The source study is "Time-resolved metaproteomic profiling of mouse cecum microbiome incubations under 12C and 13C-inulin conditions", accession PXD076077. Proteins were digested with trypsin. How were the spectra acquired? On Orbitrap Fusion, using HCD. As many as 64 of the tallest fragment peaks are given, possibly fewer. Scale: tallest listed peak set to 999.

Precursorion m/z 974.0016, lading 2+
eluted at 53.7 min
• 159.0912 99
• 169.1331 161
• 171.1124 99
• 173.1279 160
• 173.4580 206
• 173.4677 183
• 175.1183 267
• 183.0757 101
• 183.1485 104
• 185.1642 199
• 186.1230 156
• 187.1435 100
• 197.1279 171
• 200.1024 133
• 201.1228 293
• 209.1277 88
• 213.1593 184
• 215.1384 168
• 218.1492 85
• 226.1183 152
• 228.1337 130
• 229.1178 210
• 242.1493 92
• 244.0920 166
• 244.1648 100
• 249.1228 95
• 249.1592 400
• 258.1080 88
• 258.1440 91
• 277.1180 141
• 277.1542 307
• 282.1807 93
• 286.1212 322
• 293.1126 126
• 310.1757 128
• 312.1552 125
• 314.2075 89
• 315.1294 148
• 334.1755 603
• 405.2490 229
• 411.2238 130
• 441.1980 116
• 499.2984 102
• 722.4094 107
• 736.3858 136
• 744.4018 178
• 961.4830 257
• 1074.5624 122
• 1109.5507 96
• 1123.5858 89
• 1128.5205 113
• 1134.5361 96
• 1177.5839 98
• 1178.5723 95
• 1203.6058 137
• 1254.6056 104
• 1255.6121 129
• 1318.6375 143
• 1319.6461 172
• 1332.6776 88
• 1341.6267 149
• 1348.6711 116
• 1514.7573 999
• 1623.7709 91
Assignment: YIGVPVDEIGYNQPAGVR, probability 0.99
Mass error: -0.6 ppm; Cleavages seen: 9 of 17; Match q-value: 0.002; Order not shown by the fragments: Y1-I2, P5-V6, G10-Q13, P14-V17
Fragment annotation: 175.12 is y1+; 226.12 is internal PAG; 228.13 is internal AGV; 249.16 is a2+; 277.15 is b2+; 312.16 is internal PVD; 334.18 is b3+; 411.22 is internal VPVD; 441.20 is internal PVDE; 499.30 is y5+; 961.48 is y9+; 1074.56 is y10+; 1203.61 is y11+; 1318.64 is y12+; 1319.65 is y12+ isotope; 1514.76 is y14+